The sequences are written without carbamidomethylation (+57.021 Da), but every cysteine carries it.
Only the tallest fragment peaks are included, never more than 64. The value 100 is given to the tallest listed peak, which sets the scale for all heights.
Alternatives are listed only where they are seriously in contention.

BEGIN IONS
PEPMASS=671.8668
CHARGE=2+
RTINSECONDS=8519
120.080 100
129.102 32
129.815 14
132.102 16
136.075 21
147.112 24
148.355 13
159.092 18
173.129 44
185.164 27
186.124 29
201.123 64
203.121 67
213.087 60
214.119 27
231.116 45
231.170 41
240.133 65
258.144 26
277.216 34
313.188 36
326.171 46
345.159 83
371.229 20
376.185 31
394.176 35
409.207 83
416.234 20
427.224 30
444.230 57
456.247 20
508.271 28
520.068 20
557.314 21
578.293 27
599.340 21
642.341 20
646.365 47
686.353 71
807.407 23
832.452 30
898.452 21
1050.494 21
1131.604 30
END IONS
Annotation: 132.102 -> y1 | 231.170 -> y2 | 231.116 -> b2 | 345.159 -> b3 | 444.230 -> b4 | 557.314 -> b5 | 686.353 -> b6 | 203.121 -> a2 | 416.234 -> a4 | 313.188 -> int. VNV | 326.171 -> int. PDI | 456.247 -> int. NVLE
Likeliest peptide: MVNVLEPDITVI
Probability: 99%
Formula: C60H103N13O19S | Calculated mass: 1341.7214 Da | Taxon: Homo sapiens | Precursor neutral mass: 1341.719 Da

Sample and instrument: Biological source: Homo sapiens. Sample conditions: material: retinal pigment epithelium, organelle-enriched fraction; clinical group: early AMD (Minnesota Grading System stage 2). Proteolysis was carried out with trypsin. The instrument in this experiment was Orbitrap Fusion Lumos.